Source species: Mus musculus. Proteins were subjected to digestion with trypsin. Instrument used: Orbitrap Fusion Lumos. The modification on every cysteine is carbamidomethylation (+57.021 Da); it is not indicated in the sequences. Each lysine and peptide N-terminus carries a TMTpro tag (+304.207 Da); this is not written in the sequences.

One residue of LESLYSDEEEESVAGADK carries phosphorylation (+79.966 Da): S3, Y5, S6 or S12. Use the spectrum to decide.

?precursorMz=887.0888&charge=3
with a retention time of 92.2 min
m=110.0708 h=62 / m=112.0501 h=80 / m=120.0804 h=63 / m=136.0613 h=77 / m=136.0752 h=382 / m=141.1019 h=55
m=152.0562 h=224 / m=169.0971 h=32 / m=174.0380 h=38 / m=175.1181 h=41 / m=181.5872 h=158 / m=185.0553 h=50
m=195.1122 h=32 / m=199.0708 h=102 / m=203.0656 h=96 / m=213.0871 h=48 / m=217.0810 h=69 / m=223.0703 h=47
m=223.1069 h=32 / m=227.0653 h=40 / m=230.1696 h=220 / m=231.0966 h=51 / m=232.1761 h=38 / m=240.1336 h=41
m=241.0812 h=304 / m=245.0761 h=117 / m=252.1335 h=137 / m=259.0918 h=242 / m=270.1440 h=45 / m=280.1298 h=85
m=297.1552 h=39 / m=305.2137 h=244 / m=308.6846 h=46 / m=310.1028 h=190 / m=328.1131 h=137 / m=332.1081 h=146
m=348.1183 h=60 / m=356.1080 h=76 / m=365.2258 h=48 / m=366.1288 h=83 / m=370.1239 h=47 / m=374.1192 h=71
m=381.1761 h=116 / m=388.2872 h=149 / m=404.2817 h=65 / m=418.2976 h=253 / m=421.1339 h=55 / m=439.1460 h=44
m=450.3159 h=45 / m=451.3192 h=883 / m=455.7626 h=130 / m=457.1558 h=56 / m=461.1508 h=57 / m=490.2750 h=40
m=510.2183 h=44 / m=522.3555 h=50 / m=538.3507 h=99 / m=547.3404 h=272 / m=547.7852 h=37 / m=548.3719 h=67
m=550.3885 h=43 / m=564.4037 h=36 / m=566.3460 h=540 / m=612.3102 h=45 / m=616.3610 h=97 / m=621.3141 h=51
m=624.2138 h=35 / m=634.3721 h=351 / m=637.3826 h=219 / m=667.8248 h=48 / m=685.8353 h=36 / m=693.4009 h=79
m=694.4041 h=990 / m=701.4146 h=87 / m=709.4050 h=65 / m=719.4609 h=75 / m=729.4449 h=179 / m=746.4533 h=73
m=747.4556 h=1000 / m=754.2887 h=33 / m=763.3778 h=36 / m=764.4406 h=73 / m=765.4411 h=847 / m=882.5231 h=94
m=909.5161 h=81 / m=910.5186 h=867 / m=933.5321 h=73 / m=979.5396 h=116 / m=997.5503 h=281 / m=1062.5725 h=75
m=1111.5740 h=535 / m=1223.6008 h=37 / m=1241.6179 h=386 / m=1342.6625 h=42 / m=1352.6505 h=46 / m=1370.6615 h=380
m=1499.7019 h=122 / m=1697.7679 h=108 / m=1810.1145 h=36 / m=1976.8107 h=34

The modification is placed on S12, which gives LESLYSDEEEES[+79.9663]VAGADK. Evidence: b(6) at 997.5503, b(8) at 1241.6179 and b(9) at 1370.6615. Fits S12. Does not fit S6. Evidence: b(5) at 910.5186, b(8) at 1241.6179 and b(9) at 1370.6615. Fits S12. Does not fit Y5. Placement on S12 fits b(4) at 747.4556, b(5) at 910.5186 and b(8) at 1241.6179; placement on S3 does not.

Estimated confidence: secure
Fragment assignments:
| m/z | ion |
|---|---|
| 451.3192 | y(1) |
| 566.3460 | y(2) |
| 637.3826 | y(3) |
| 694.4041 | y(4) |
| 765.4411 | y(5) |
| 418.2976 | b(1) |
| 547.3404 | b(2) |
| 634.3721 | b(3) |
| 747.4556 | b(4) |
| 910.5186 | b(5) |
| 997.5503 | b(6) |
| 1241.6179 | b(8) |
| 1370.6615 | b(9) |
| 1499.7019 | b(10) |
| 933.5321 | y(7)-H3PO4 |
| 1062.5725 | y(8)-H3PO4 |
| 616.3610 | b(3)-H2O |
| 729.4449 | b(4)-H2O |
| 979.5396 | b(6)-H2O |
| 1223.6008 | b(8)-H2O |
| 1352.6505 | b(9)-H2O |
| 1697.7679 | b(12)-H3PO4 |
| 719.4609 | a(4) |
| 882.5231 | a(5) |
| 1342.6625 | a(9) |
| 185.0553 | internal SD-H2O |
| 199.0708 | internal ES-H2O |
| 203.0656 | internal SD |
| 217.0810 | internal ES |
| 227.0653 | internal DE-H2O |
| 231.0966 | internal EE-CO |
| 241.0812 | internal EE-H2O |
| 245.0761 | internal DE |
| 259.0918 | internal EE |
| 332.1081 | internal SDE |
| 348.1183 | internal YSD-H2O |
| 356.1080 | internal DEE-H2O |
| 366.1288 | internal YSD |
| 374.1192 | internal DEE |
| 461.1508 | internal SDEE |
| 136.0752 | imm. Y |
| 305.2137 | whole tag |